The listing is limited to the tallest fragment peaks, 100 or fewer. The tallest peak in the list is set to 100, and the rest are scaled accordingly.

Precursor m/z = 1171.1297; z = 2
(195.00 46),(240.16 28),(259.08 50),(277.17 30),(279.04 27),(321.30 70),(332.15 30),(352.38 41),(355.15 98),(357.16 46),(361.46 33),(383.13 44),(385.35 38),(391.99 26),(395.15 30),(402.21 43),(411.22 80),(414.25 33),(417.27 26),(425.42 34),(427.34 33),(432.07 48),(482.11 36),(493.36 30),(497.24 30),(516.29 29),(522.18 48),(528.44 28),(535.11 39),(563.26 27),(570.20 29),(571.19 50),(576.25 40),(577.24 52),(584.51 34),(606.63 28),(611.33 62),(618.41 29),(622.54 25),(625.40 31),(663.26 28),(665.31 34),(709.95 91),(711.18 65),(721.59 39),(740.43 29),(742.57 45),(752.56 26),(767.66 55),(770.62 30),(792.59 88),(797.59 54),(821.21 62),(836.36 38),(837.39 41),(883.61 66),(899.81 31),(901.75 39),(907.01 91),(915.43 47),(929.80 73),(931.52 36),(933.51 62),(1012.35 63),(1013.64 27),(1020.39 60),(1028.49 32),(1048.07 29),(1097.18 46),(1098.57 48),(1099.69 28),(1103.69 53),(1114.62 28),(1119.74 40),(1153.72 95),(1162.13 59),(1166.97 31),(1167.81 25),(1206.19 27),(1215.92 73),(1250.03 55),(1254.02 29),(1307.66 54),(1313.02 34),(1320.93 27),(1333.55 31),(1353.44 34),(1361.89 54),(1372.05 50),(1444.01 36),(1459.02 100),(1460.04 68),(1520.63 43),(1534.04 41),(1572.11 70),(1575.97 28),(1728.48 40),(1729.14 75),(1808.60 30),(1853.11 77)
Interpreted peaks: 899.81 = y9, 1013.64 = y10 +N, 1114.62 = y11 +T, 1215.92 = y12 +T, 1372.05 = y14 +GV, 1459.02 = y15 +S, 1572.11 = y16 +L, 836.36 = y17 2+ +V, 770.62 = b7, 883.61 = b8 +L, 1853.11 = b18, 752.56 = b7-H2O, 1162.13 = precursor-H2O 2+, 1460.04 = y15 isotope
Best match: EINAWGVLSGVTTNPSLIVASGR (fairly confident, 90%)
Elemental formula: C103H169N29O33; Monoisotopic mass: 2340.2438 Da; Error: +0.5 ppm; Share of listed intensity explained: 17%; Taxon: Deinococcus radiodurans; Neutral mass: 2340.245 Da

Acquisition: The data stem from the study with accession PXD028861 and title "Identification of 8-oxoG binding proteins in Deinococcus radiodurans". Sample: Deinococcus radiodurans R1 = ATCC 13939 = DSM 20539. Recorded for this sample: strain: R1 (ATCC 13939); material: whole-cell lysate; genotype: wild type; treatment: 8-oxoG-modified RNA bait; medium: TGY; time: harvested at OD600 0.8; extract: RNA affinity pull-down eluate. Protease for the digest: trypsin. Method used for fragmentation: HCD. Fragments were measured at unit resolution, so match them within 0.5 m/z.